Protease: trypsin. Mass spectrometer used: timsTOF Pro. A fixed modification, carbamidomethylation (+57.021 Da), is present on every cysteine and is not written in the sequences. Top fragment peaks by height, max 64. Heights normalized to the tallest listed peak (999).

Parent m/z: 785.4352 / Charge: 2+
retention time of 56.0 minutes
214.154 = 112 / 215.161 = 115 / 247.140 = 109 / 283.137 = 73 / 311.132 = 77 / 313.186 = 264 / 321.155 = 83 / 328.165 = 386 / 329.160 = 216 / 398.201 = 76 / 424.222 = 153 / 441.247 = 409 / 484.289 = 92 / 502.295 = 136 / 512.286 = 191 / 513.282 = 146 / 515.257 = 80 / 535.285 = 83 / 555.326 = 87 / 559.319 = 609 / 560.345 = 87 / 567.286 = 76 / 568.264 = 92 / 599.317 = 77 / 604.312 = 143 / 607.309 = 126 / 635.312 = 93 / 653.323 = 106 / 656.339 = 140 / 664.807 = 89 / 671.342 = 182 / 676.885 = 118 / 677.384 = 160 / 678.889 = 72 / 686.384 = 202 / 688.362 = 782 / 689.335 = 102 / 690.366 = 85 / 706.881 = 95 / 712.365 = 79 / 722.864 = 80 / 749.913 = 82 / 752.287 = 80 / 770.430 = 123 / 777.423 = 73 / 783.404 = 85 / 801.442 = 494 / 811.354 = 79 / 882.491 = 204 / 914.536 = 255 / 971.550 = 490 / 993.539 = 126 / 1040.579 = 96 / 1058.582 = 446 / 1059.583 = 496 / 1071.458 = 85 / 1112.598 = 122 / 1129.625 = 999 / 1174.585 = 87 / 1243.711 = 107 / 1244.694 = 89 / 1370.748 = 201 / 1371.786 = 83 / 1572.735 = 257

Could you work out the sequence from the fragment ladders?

Neutral precursor mass: 1568.856 Da, from m/z 785.4352 at charge 2+.

y series, read from the C-terminus, beginning at water plus a proton (19.018):
y? 502.295: +483.277 = an open gap
y? 559.319: +57.024 = G
y? 688.362: +129.043 = E
y? 801.442: +113.080 = L/I
y? 914.536: +113.094 = L/I
y? 971.550: +57.014 = G
y? 1058.582: +87.032 = S
y? 1129.625: +71.043 = A
y? 1370.748: +241.123 = a gap that could be L/I + Q
Gap between the last y ion and the whole peptide (MH+): 199.12 = a gap that could be A + K, or A + Q

b series, read from the N-terminus, starting from a proton (1.007):
b? 328.165: +327.158 = an open gap
b? 441.247: +113.082 = L/I
b? 512.286: +71.039 = A
b? 599.317: +87.031 = S
b? 656.339: +57.022 = G
b? 882.491: +226.152 = a gap consistent with L/I + L/I

b 328.165 plus y 1370.748 differs from the neutral mass plus two protons by 128.04 = Q

Putting the steps together: [199.12]QLASGLLEG[483.277]. This is not a full sequence. Each L may be isoleucine.

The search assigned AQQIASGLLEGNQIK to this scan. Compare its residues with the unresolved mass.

199.12 = AQ (calculated 199.096)
483.277 = NQIK (calculated 483.281)
Total: 1568.852 Da calculated, 1568.856 Da from the precursor.

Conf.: near certain
Explained peaks: 311.132 b_3-NH3; 313.186 int(QIA); 328.165 b_3; 424.222 b_4-NH3; 441.247 b_4; 484.289 y_4-H2O; 502.295 y_4; 512.286 b_5; 559.319 y_5; 599.317 b_6; 656.339 b_7; 671.342 y_6-NH3; 676.885 y_13-H2O(2+); 677.384 y_13-NH3(2+); 688.362 y_6; 749.913 y_14(2+); 801.442 y_7; 882.491 b_9; 914.536 y_8; 971.550 y_9; 993.539 b_10-H2O; 1040.579 y_10-H2O; 1058.582 y_10; 1059.583 y_10 13C; 1112.598 y_11-NH3; 1129.625 y_11; 1370.748 y_13